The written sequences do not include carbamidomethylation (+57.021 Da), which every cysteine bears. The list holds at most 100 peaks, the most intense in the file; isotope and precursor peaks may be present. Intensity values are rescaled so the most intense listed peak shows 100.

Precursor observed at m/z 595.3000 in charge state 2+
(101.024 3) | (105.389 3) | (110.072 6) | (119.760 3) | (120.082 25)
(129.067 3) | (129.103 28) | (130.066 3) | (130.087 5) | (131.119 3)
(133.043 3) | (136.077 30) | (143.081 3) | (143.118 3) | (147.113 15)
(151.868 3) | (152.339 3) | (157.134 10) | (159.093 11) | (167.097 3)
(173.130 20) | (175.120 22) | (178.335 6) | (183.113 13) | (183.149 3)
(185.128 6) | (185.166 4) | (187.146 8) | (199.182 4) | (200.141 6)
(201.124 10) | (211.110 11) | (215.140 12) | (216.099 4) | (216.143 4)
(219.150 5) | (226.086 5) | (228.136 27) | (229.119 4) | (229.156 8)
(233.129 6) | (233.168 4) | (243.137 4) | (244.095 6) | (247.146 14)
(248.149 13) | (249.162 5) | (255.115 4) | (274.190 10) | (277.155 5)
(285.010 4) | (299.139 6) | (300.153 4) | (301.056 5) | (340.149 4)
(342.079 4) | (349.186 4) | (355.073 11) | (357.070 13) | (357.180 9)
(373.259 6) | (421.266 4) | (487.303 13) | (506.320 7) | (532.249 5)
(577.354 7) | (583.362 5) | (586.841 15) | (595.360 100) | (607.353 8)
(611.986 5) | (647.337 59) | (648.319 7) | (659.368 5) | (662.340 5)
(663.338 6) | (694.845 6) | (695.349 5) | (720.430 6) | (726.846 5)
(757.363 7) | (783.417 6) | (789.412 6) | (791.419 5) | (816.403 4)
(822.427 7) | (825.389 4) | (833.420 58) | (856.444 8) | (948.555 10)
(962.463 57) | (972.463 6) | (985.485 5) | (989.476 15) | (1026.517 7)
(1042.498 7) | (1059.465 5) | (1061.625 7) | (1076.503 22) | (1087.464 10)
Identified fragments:
- 133.043: C(cam) immonium
- 159.093: W immonium
- 175.120: y1
- 200.141: a2
- 211.110: b2-17
- 228.136: b2
- 274.190: y2
- 340.149: b3-17
- 357.180: b3
- 373.259: y3
- 487.303: y4
- 647.337: y5
- 833.420: y6
- 962.463: y7
- 1076.503: y8
Putative IDs:
  LNQ(deam)WCNVVR - almost certain, 99%
Modifications: deamidation on Q3
Calculated monoisotopic mass: 1188.5710 Da
Share of listed intensity explained: 31%
Bond coverage: 8 of 8
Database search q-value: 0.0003
Protein: Bifunctional glutamate/proline--tRNA ligase (EPRS1, P07814)
Residues: 1144-1152
Taxon: Homo sapiens
Precursor neutral mass: 1188.585 Da

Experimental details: This sample is of Homo sapiens origin. Sample conditions: strain: RKO; material: cell lysate; health: colorectal cancer; treatment: vehicle (DMSO). Cleavage enzyme: trypsin. Fragmentation: HCD; instrument: Orbitrap Fusion Lumos.